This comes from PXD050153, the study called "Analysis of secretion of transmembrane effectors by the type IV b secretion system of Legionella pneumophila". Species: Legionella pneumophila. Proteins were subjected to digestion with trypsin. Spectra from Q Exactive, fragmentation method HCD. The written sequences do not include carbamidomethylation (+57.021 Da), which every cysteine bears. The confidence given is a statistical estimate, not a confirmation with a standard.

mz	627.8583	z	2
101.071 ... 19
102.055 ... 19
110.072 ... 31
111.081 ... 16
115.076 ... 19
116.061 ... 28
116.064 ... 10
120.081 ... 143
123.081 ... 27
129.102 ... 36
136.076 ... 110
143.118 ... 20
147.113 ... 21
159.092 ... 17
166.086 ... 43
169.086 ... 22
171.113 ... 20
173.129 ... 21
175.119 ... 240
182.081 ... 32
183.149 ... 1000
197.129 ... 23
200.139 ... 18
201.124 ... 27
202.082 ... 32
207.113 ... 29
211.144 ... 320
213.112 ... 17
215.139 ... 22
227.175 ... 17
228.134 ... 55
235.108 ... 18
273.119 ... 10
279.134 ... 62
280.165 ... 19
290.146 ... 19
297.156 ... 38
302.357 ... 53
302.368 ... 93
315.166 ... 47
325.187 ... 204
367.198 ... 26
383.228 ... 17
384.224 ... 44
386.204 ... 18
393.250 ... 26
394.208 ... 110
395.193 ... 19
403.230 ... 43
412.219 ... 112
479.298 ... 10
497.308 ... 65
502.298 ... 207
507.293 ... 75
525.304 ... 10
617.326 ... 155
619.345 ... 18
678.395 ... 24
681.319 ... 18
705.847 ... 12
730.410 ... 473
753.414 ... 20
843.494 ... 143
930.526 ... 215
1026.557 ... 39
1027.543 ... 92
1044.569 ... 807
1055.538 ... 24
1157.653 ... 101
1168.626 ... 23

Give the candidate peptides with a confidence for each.
  PINSIIDVLDR | 0.95
  PINSILDVLDR | 0.05
These differ only by I and L, which have the same mass.

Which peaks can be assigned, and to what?
y1 +R (175.119) | y2 +D (290.146) | y3 +L (403.230) | y4 +V (502.298) | y5 +D (617.326) | y6 +I (730.410) | y7 +I (843.494) | y8 +S (930.526) | y9 +N (1044.569) | y10 +I (1157.653) | b2 +PI (211.144) | b3 +N (325.187) | b4 +S (412.219) | b5 +I (525.304) | b7 +ID (753.414) | y2-NH3 (273.119) | y3-NH3 (386.204) | y9-H2O (1026.557) | y9-NH3 (1027.543) | b4-H2O (394.208) | b4-NH3 (395.193) | b5-H2O (507.293) | a2 (183.149) | a4 (384.224) | a5 (497.308) | prec-NH3^2+ (619.345) | internal SI-CO (173.129) | internal IN-CO (200.139) | internal SI (201.124) | internal NS (202.082) | internal II (227.175) | internal IN (228.134) | internal INS-H2O (297.156) | internal INS (315.166)

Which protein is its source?
ABC transporter ATP-binding protein (I8Y58_000895, A0AAN5R4F2), residues 5 to 15 (other genes whose proteins hold it: 4).

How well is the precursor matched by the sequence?
Taking 627.8563 as the calculated m/z, the error equals +3.3 ppm.